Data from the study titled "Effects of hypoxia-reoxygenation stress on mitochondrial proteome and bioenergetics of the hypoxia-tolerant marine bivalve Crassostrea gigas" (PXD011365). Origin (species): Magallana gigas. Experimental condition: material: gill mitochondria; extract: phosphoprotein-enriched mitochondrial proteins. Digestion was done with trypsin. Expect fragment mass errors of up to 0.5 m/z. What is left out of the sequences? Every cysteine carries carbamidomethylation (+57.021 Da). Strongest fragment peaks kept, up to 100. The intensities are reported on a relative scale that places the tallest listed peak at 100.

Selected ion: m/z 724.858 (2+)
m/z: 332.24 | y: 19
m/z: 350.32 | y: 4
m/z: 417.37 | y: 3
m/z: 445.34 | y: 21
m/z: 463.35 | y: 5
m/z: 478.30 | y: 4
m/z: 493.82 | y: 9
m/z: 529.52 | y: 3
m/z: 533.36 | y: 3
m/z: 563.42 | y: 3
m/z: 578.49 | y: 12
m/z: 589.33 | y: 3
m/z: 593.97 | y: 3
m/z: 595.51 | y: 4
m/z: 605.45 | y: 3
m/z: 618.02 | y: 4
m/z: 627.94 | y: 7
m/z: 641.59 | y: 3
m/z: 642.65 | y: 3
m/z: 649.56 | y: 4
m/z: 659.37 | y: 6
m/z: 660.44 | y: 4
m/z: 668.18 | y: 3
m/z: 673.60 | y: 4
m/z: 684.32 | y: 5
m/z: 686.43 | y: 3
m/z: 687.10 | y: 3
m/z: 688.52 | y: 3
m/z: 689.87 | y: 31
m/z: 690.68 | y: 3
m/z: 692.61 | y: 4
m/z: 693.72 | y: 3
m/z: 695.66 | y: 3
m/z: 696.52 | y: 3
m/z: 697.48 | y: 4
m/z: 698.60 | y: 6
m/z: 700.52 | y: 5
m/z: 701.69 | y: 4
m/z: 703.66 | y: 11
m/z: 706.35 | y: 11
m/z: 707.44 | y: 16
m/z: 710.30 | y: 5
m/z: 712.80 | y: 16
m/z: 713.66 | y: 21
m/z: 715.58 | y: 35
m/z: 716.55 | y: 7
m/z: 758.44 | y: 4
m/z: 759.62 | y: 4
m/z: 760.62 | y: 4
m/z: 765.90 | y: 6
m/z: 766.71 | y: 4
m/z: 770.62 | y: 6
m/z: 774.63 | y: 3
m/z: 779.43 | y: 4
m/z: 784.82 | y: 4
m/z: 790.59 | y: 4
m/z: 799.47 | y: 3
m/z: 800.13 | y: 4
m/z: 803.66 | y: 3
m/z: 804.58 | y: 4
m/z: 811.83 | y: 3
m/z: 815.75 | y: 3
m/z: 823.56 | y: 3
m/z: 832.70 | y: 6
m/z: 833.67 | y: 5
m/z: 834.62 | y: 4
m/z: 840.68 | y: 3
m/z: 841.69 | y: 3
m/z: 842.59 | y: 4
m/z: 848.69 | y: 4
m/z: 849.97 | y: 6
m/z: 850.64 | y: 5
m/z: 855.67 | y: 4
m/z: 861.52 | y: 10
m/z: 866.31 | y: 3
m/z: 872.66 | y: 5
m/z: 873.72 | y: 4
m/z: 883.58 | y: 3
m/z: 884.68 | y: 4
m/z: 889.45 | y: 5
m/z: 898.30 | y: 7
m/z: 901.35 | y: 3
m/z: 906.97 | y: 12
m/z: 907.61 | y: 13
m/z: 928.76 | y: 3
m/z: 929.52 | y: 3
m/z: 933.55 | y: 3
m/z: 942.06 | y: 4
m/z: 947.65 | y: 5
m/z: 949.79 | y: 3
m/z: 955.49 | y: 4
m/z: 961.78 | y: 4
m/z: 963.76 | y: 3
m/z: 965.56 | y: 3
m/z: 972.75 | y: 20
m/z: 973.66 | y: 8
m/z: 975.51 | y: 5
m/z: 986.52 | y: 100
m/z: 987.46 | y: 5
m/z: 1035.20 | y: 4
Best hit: DFSIPGGELGPTMK
Reliability: 0.99
Modifications: none
Molecular formula: C64H101N15O21S
Intensity explained: 29%
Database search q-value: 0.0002
Precursor neutral mass: 1447.701 Da
Order not fixed by the main ion series: D1-S3, P5-L9, G10-K14
What each peak is:
533.36	y5
986.52	y10
493.82	y10^2
350.32	b3
463.35	b4
332.24	b3-18
445.34	b4-18 or y9^2
715.58	prec-18^2
987.46	y10 iso1